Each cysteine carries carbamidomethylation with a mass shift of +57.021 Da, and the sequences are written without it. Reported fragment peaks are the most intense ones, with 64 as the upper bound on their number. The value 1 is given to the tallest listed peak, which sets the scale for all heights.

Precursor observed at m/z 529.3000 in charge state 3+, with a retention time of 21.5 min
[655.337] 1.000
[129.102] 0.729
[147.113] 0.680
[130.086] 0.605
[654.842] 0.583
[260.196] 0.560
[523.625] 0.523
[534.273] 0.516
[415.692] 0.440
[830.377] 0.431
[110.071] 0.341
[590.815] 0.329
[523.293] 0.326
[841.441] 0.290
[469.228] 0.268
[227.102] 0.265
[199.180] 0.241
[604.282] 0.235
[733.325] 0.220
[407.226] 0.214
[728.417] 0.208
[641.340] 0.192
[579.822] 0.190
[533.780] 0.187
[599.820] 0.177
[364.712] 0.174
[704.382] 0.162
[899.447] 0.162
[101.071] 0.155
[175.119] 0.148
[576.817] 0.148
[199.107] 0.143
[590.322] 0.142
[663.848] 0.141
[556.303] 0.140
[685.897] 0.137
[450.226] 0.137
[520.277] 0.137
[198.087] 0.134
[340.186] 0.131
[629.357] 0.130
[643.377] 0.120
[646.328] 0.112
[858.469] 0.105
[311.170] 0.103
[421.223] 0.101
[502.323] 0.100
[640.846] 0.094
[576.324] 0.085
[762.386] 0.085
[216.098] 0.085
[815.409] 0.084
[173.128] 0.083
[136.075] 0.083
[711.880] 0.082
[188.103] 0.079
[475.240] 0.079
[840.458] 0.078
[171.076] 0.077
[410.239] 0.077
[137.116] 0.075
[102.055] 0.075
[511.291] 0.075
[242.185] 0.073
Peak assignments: 147.113 y1 +K | 260.196 y2 +I | 502.323 y4 +LE | 728.417 y6 +PE | 364.712 y6 2+ | 511.291 y8 2+ +RH | 579.822 y9 2+ +H | 629.357 y10 2+ +V | 685.897 y11 2+ +L | 216.098 b2 +QS | 858.469 b7 | 663.848 b11 2+ | 129.102 y1-H2O | 130.086 y1-NH3 | 242.185 y2-H2O | 198.087 b2-H2O | 311.170 b3-H2O | 410.239 b4-H2O | 704.382 b6-NH3 | 840.458 b7-H2O | 841.441 b7-NH3 | 421.223 b7-NH3 2+ | 533.780 b9-H2O 2+ | 534.273 b9-NH3 2+ | 590.322 b10-H2O 2+ | 590.815 b10-NH3 2+ | 654.842 b11-H2O 2+ | 655.337 b11-NH3 2+ | 711.880 b12-NH3 2+ | 101.071 a1 | 188.103 a2 | 523.293 prec-H2O 3+ | 523.625 prec-NH3 3+ | 199.107 PE-CO internal | 227.102 PE internal | 340.186 PEL internal | 469.228 PELE internal | 102.055 imm E | 110.071 imm H
Peptide call: QSLVHRHPELEIK (prob. 0.90)
PTMs: none
Formula: C70H116N22O20
Theoretical neutral mass: 1584.8736 Da
Error: +2.9 ppm
Matched intensity: 72%
Bonds covered: 8 of 12
Species: Homo sapiens
Neutral mass: 1584.878 Da

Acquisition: The sample material stems from Homo sapiens. Sample conditions: strain: HEK293; material: cells; extract: total proteome; method: SILAC labelling; fraction: 02. Enzyme used for proteolysis: trypsin. Peptide fragmentation: HCD.